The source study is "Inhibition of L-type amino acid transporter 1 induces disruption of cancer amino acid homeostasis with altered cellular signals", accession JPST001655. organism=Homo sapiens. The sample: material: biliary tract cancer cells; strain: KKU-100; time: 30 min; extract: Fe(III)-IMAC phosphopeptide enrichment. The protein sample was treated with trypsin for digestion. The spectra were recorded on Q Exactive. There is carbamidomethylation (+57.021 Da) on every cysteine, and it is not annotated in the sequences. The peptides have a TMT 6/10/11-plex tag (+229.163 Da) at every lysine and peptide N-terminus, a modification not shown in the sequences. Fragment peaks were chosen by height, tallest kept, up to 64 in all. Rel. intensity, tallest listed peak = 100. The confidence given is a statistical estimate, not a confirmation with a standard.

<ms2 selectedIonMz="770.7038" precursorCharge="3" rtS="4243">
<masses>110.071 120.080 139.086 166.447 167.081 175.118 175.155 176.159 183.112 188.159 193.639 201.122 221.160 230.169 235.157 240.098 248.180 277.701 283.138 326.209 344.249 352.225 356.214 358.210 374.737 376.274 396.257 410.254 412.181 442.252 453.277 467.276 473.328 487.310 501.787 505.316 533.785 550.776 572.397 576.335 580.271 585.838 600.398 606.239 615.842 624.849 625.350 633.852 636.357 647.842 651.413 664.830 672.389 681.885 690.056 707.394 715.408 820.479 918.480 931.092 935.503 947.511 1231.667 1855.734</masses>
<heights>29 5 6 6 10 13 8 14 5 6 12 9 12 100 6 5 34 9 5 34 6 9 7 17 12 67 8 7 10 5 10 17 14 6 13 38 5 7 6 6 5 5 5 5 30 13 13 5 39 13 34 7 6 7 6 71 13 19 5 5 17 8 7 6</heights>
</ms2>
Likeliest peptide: RM(+15.99)LS(+79.97)PANS(+79.97)LDIAMEK (0.99)
Mods: oxidation on M2, phosphorylation on S4 and phosphorylation on S8; Error: -3.1 ppm; Matched intensity: 44%; Cleavages seen: 7 of 14; Protein: Zinc finger protein 40 (HIVEP1, P15822); Residues: 1746-1760; Species: Homo sapiens; Order not fixed by the main ion series: M2-L9
Interpreted peaks: 193.639 [b1^2], 230.169 [whole tag], 283.138 [internal PAN], 358.210 [b4-98^2], 376.274 [y1], 442.252 [b6-98^2], 487.310 [y2-18], 505.316 [y2], 636.357 [y3], 707.394 [y4], 715.408 [b4-98], 820.479 [y5], 918.480 [y6-17], 935.503 [y6]